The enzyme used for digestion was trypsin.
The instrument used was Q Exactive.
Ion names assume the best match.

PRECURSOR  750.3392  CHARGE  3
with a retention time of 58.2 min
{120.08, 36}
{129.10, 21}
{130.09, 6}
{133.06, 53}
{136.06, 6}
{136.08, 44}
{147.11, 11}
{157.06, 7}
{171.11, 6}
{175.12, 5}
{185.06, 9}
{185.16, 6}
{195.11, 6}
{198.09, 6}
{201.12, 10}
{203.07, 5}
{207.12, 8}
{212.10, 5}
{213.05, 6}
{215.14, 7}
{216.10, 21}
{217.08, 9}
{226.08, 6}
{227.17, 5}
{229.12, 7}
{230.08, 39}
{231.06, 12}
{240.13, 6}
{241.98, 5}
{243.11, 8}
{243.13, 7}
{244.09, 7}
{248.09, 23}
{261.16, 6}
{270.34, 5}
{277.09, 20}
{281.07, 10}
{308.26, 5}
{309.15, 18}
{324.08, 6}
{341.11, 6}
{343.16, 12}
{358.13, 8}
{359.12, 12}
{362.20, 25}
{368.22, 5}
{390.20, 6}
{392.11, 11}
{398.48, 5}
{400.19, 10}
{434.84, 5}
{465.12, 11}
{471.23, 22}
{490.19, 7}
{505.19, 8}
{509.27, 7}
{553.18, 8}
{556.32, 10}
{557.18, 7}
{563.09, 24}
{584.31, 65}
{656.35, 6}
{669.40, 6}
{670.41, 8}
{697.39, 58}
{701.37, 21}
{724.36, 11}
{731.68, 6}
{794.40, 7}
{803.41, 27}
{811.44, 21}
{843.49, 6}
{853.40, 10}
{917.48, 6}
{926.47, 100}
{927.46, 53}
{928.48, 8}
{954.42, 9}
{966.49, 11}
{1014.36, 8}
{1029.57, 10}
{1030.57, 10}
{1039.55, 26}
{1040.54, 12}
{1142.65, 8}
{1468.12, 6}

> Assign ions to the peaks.
ion	m/z
y(1)	133.06
y(2)	248.09
y(4)	490.19
b(3)	400.19
b(4)	471.23
b(5)	584.31
b(6)	697.39
b(7)	811.44
b(8)	926.47
b(9)	1039.55
y(2)-H2O	230.08
y(2)-NH3	231.06
y(3)-H2O	358.13
y(3)-NH3	359.12
a(5)	556.32
a(6)	669.40
int IND	343.16
int M(ox)ED	392.11
int DIM(ox)E	505.19

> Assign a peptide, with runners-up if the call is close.
RNEALINDIM(ox)EDLDTNQDN, high, 99%

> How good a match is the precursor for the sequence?
Calculated m/z 750.3377 implies an error of +2.0 ppm.

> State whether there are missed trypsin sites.
Missed sites: 1, after R1.

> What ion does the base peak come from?
The ion b(8) gives the peak at m/z 926.47; it corresponds to the first 8 residues (RNEALIND), charge 1+.